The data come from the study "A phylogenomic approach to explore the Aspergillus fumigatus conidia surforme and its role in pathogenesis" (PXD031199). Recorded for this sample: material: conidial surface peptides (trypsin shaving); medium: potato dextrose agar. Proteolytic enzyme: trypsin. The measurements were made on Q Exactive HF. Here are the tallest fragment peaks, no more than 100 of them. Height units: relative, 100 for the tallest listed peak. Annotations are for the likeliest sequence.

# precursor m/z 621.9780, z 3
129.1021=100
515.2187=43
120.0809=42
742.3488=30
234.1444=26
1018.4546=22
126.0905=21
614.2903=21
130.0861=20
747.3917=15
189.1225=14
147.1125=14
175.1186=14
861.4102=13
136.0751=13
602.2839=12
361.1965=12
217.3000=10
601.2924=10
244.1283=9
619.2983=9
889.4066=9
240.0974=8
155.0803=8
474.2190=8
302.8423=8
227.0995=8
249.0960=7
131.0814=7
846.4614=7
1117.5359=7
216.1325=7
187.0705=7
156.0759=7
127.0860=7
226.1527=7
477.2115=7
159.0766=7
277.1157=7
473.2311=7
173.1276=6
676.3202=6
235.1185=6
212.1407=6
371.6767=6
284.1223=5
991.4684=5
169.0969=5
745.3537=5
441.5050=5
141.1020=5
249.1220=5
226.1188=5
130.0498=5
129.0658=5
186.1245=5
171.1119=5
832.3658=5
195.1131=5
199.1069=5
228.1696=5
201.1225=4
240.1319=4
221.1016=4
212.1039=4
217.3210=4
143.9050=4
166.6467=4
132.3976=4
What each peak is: 147.1125 [y1] | 234.1444 [y2] | 619.2983 [y5] | 747.3917 [y6] | 846.4614 [y7] | 187.0705 [b2] | 515.2187 [b5] | 614.2903 [b6] | 742.3488 [b7] | 371.6767 [b7 2+] | 889.4066 [b8] | 1018.4546 [b9] | 1117.5359 [b10] | 129.1021 [y1-H2O] | 130.0861 [y1-NH3] | 216.1325 [y2-H2O] | 473.2311 [y4-H2O] | 474.2190 [y4-NH3] | 601.2924 [y5-H2O] | 602.2839 [y5-NH3] | 159.0766 [a2] | 228.1696 [internal VK] | 249.1220 [internal FE-CO] | 277.1157 [internal FE] | 120.0809 [immonium F]
Best hit: ADRGDVQFEVKQQESK
Posterior probability: 99%
Modifications: none
Elemental formula: C78H126N24O29
Theoretical neutral mass: 1862.9123 Da
Mass error: -0.0 ppm
Explained intensity: 59%
Bonds covered: 10 of 15
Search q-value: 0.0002